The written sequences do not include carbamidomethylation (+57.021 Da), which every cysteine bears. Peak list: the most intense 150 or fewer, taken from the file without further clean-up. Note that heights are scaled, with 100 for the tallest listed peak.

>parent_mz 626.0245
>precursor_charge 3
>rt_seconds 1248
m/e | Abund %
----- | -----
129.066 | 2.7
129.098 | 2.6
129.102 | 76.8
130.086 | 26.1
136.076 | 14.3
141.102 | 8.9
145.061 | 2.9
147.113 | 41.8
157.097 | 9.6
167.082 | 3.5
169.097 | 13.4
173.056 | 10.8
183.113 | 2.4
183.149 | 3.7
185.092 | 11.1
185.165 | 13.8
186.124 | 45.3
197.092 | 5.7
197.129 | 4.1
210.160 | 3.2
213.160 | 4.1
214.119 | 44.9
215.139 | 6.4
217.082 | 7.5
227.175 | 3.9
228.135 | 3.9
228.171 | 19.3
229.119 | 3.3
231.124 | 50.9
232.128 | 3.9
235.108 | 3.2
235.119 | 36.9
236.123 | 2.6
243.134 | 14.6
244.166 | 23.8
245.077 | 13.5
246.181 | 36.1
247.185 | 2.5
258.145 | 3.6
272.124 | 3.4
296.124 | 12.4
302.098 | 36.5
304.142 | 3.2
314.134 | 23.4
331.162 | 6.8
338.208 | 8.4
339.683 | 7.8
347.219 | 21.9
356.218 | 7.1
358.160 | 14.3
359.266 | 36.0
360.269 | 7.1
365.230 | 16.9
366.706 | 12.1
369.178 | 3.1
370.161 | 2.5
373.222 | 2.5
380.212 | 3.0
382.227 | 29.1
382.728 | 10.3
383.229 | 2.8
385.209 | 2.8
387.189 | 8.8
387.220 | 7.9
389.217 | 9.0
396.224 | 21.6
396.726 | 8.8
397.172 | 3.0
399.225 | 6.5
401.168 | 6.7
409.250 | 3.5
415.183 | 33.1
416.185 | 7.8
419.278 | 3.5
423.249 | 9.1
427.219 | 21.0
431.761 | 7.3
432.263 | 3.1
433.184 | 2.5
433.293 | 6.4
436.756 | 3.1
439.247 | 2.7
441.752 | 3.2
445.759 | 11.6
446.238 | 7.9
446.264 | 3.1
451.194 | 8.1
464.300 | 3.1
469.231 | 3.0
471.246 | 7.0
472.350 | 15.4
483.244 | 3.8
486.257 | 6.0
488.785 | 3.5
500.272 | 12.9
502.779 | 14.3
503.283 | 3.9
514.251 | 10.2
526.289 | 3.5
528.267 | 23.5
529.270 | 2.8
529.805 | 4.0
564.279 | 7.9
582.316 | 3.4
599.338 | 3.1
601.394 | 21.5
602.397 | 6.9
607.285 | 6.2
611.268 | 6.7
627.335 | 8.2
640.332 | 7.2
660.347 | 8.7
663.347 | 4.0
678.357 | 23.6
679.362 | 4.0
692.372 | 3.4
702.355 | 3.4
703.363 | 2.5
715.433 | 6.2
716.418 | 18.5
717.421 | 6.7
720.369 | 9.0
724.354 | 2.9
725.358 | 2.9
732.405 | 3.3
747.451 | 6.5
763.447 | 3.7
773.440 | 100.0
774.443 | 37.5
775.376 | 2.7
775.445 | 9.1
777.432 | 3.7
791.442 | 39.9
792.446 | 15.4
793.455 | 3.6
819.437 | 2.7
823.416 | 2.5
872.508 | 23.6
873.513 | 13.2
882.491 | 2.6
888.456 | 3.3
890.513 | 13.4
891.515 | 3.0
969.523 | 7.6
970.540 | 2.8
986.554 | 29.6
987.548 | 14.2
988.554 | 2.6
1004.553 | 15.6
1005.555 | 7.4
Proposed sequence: VKHPSEIVNVGDEILVK
Probability correct: 0.99
Monoisotopic mass: 1875.0466 Da
Taxon: Vibrio anguillarum
Observed mass: 1875.052 Da
Residues the ladder does not order: V1-K2, P4-E6
Explained peaks:
129.102	y1-H2O
130.086	y1-NH3
145.061	int. GD-CO
147.113	y1
157.097	int. VG
167.082	int. PS-H2O
173.056	int. GD
185.092	int. PS
185.165	int. IV-CO
186.124	int. VN-CO
210.160	b2-H2O
213.160	int. IV
214.119	int. VN
215.139	int. EI-CO
217.082	int. SE
227.175	int. IL
228.171	b2
235.119	int. HP
236.123	int. HP M+1
243.134	int. EI
245.077	int. DE
246.181	y2
247.185	y2 M+1
272.124	int. VGD
296.124	int. PSE-H2O
302.098	int. GDE
314.134	int. PSE
338.208	int. EIL-H2O
339.683	b6 2+
347.219	b3-H2O
356.218	int. EIL
358.160	int. DEI
359.266	y3
360.269	y3 M+1
365.230	b3
387.220	y7 2+
396.224	b7 2+
396.726	b7 2+ M+1
401.168	int. VGDE
415.183	int. GDEI
416.185	int. GDEI M+1
427.219	int. PSEI
436.756	y8 2+
445.759	b8 2+
446.264	b8 2+ M+1
451.194	int. HPSE
471.246	int. DEIL
472.350	y4
502.779	b9 2+
503.283	b9 2+ M+1
526.289	int. PSEIV
601.394	y5
602.397	y5 M+1
640.332	int. PSEIVN
660.347	b6-H2O
678.357	b6
679.362	b6 M+1
716.418	y6
717.421	y6 M+1
763.447	a7
773.440	y7
774.443	y7 M+1
775.445	y7 M+2
791.442	b7
792.446	b7 M+1
793.455	b7 M+2
872.508	y8
873.513	y8 M+1
890.513	b8
891.515	b8 M+1
969.523	y9-NH3
986.554	y9
1004.553	b9
1005.555	b9 M+1

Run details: The sample analysed here came from Vibrio anguillarum. The peptides come from proteins digested with trypsin. Instrument: Q Exactive (fragmentation by HCD).